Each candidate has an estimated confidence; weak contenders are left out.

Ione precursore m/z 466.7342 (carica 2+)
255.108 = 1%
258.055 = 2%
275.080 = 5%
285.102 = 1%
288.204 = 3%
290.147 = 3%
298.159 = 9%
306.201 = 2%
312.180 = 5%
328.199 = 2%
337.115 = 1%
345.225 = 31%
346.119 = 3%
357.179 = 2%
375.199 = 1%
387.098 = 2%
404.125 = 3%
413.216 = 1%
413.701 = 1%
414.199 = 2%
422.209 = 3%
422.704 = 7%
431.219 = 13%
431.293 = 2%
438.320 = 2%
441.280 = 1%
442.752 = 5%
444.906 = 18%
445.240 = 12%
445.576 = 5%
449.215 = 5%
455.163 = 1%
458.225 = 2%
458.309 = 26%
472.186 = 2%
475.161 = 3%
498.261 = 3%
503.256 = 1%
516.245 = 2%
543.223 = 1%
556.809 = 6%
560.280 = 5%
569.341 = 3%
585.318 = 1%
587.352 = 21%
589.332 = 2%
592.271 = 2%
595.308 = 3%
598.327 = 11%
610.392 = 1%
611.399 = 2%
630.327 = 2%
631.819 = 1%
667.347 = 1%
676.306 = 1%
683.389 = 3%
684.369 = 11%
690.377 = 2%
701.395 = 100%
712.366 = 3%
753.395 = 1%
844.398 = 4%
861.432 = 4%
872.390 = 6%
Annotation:
- y2+, 288.20
- y3+, 345.23
- y4+, 458.31
- y5+, 587.35
- y6+, 701.40
- y7+, 861.43
- y7++, 431.22
- b3+, 346.12
- b4+, 475.16
- y3-NH3+, 328.20
- y4-NH3+, 441.28
- y5-H2O+, 569.34
- y6-H2O+, 683.39
- y6-NH3+, 684.37
- y7-NH3+, 844.40
- y7-H2O++, 422.21
- y7-NH3++, 422.70
- p-NH3++, 458.23
- internal C[+57.0215]N, 275.08
- internal NEL, 357.18
- internal C[+57.0215]NE, 404.13
- internal NELG, 414.20
Match: AC[+57.0215]NELGIR
Estimated probability: 99%
Modifications: carbamidomethylation on C2; Molecular formula: C37H65N13O13S; Calculated mass: 931.4546 Da; Precursor error: -0.8 ppm; Backbone bonds with an ion: 6 of 7; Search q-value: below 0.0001; Measured neutral mass: 931.454 Da

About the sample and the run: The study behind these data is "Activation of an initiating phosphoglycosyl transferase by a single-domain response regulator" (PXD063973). Sample source (organism): Myxococcus xanthus DK 1622. Peptides were generated by digestion with trypsin. Acquisition details: instrument Orbitrap Exploris 480, fragmentation HCD.